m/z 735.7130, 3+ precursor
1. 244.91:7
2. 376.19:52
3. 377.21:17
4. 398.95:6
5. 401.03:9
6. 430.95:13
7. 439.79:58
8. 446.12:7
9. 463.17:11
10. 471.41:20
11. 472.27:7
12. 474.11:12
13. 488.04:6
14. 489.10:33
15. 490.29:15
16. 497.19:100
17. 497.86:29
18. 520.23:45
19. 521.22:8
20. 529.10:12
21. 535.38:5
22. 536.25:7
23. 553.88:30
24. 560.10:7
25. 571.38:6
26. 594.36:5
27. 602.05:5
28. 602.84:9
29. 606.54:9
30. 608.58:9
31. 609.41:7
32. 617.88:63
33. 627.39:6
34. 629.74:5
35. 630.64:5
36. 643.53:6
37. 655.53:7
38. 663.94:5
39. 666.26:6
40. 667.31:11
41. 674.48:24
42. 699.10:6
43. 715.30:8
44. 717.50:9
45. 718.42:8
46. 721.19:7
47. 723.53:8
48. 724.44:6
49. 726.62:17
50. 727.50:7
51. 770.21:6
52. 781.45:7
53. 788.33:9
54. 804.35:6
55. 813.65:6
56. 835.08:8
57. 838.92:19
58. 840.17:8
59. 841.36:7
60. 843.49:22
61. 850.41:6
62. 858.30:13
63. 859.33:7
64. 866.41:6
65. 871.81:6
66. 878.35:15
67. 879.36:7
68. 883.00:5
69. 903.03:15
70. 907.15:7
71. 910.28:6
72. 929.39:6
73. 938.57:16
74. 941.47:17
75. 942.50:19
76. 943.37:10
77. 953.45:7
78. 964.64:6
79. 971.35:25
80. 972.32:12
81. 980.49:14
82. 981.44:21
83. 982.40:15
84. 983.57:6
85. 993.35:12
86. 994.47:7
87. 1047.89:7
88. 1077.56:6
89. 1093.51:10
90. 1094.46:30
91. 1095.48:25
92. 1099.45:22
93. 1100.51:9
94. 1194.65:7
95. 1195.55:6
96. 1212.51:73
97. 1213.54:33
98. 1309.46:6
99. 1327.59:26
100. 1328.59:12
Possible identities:
1. DDVAQTDLLQIDPNFGSK(tmt) 99%
Mods: a TMT 6/10/11-plex tag on K18 | Chemical formula: C93[13C]4H154N23[15N]O34 | Precursor error: +0.4 ppm | Intensity explained: 56% | Cleavages seen: 14 of 17 | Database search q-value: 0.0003 | Measured neutral mass: 2204.117 Da | Order not fixed by the main ion series: D1-V3, D7-L8
Interpreted peaks: 376.19 (y1) | 377.21 (y1 isotope) | 401.03 (b4) | 439.79 (y6²⁺) | 463.17 (y2) | 497.19 (y7²⁺) | 520.23 (y3) | 521.22 (y3 isotope) | 529.10 (b5) | 553.88 (y8²⁺) | 617.88 (y9²⁺) | 667.31 (y4) | 674.48 (y10²⁺) | 781.45 (y5) | 788.33 (y12²⁺) | 838.92 (y13²⁺) | 843.49 (b15²⁺) | 858.30 (b8) | 859.33 (b8 isotope) | 871.81 (b16²⁺) | 878.35 (y6) | 879.36 (y6 isotope) | 903.03 (y14²⁺) | 938.57 (y15²⁺) | 971.35 (b9) | 972.32 (b9 isotope) | 993.35 (y7) | 994.47 (y7 isotope) | 1099.45 (b10) | 1100.51 (b10 isotope) | 1212.51 (b11) | 1213.54 (b11 isotope) | 1327.59 (b12) | 1328.59 (b12 isotope)

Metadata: Sampled organism(s): Homo sapiens. Digestion enzyme: trypsin. Fragmentation was carried out by CID, with Orbitrap Fusion as the instrument. Fragment m/z values are accurate only to about 0.5.